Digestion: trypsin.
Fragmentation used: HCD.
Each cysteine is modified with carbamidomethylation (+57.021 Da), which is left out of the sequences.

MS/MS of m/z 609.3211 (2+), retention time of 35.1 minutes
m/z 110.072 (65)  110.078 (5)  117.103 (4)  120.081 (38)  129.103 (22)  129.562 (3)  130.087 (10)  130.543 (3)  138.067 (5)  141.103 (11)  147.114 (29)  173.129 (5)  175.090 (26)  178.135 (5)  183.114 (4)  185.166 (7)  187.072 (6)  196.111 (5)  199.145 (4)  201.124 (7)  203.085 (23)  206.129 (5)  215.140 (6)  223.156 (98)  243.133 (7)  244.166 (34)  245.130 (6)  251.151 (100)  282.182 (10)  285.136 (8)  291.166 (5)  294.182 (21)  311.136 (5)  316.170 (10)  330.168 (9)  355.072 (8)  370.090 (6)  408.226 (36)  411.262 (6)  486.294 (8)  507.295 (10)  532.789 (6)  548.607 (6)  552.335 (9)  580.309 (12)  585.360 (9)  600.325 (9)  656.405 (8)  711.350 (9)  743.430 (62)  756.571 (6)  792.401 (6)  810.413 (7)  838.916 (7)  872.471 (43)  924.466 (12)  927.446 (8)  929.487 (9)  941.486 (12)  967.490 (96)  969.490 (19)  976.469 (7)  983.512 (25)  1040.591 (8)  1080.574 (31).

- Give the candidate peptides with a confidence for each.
  HLSLEMVNFK (99%)

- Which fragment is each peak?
  110.072 [imm H]; 120.081 [imm F]; 129.103 [y1-H2O]; 130.087 [y1-NH3]; 147.114 [y1]; 173.129 [internal-LS-CO]; 183.114 [internal-LS-H2O]; 201.124 [internal-LS]; 215.140 [internal-LE-CO]; 223.156 [a2]; 243.133 [internal-LE]; 251.151 [b2]; 294.182 [y2]; 330.168 [internal-SLE]; 408.226 [y3]; 507.295 [y4]; 580.309 [b5]; 600.325 [precursor-H2O^2]; 711.350 [b6]; 792.401 [b7-H2O]; 810.413 [b7]; 924.466 [b8]; 967.490 [y8]; 1080.574 [y9]

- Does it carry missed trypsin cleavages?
  Missed cleavages: none.

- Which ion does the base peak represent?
  The peak at m/z 251.151 comes from b2, that is, the first 2 residues (HL), charge 1+.